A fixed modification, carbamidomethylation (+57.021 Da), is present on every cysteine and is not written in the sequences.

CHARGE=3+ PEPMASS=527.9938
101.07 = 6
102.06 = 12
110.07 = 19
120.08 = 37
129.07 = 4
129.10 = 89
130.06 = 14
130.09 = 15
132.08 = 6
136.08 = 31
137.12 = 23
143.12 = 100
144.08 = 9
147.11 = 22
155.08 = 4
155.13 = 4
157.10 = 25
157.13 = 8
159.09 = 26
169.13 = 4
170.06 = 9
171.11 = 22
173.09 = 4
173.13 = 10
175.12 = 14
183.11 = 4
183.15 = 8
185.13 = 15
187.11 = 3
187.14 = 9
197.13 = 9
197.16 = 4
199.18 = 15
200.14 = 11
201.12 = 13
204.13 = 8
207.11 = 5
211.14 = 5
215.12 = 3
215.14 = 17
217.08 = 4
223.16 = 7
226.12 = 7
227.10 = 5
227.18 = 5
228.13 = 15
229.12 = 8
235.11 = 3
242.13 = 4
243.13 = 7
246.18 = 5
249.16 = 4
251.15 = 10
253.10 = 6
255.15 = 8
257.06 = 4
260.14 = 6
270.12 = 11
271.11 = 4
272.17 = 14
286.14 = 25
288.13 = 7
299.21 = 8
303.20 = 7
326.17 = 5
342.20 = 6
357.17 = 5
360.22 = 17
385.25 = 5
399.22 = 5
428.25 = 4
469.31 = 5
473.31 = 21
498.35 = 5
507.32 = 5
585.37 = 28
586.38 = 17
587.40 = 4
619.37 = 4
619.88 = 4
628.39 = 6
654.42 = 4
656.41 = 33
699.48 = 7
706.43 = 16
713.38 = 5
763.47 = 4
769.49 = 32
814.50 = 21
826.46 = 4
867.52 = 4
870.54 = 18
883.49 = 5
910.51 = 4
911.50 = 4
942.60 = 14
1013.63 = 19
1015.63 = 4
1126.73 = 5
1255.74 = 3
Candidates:
* GLGVEIAKN(deam)IILGGVK (confidence 99%)
PTMs: deamidation on N9 | Formula: C72H128N18O21 | Share of listed intensity explained: 41% | Bonds covered: 13 of 15 | Protein's organism: Homo sapiens
Assigned peaks: 102.06 = imm. E; 129.10 = y1-18; 130.09 = y1-17; 143.12 = a2; 147.11 = y1; 171.11 = b2; 200.14 = a3; 228.13 = b3; 246.18 = y2; 286.14 = int(GVE); 303.20 = y3; 342.20 = int(VEI); 360.22 = y4; 399.22 = int(LGVE); 428.25 = int(IAKN(deam)); 473.31 = y5; 507.32 = y10^2; 619.37 = y12-18^2; 619.88 = y12-17^2; 628.39 = y12^2; 699.48 = y7; 706.43 = y14^2; 814.50 = y8; 883.49 = b9; 942.60 = y9; 1013.63 = y10; 1126.73 = y11

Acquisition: This one is from Homo sapiens. Cleavage enzyme: trypsin. Fragmentation = HCD.